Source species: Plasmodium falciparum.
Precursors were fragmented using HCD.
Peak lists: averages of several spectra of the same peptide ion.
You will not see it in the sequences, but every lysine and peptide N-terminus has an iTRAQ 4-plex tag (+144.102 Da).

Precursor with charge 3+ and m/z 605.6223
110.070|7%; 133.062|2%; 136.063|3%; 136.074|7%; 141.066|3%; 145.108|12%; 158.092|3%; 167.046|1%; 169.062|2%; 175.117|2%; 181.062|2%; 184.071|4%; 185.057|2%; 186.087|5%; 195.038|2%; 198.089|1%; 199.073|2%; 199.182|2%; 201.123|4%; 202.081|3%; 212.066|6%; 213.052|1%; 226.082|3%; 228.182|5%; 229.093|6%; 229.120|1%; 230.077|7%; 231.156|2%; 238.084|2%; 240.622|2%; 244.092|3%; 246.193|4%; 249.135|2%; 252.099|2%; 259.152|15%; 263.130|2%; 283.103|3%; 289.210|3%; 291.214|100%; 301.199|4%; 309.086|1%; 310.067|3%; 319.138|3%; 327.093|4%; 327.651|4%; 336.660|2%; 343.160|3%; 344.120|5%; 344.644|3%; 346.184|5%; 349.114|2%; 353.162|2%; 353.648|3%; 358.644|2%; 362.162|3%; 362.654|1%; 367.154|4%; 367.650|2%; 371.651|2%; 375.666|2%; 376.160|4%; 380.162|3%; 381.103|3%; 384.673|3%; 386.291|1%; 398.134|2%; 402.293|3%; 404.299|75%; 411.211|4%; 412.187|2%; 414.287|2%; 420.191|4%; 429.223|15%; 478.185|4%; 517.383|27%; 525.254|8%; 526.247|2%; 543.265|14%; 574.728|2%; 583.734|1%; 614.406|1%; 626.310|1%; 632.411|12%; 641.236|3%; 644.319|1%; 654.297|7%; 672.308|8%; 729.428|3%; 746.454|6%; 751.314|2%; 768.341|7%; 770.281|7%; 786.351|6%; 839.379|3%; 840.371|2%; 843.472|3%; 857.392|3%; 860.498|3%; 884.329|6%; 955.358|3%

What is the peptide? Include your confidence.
{"NST[+79.9663]NENANNDLLK": "90%", "NS[+79.9663]TNENANNDLLK": "5%"}

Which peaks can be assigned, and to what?
291.214 y1
404.299 y2
517.383 y3
632.411 y4
746.454 y5
860.498 y6
259.152 b1
346.184 b2
641.236 b4
770.281 b5
884.329 b6
955.358 b7
386.291 y2-H2O
614.406 y4-H2O
729.428 y5-NH3
843.472 y6-NH3
429.223 b3-H3PO4
543.265 b4-H3PO4
672.308 b5-H3PO4
786.351 b6-H3PO4
857.392 b7-H3PO4
231.156 a1
158.092 int. NA-CO
186.087 int. NA
201.123 int. DL-CO
202.081 int. ND-CO
226.082 int. NE-H2O
229.093 int. NN
229.120 int. DL
230.077 int. ND
244.092 int. NE
343.160 int. NDL
344.120 int. NND
145.108 intact tag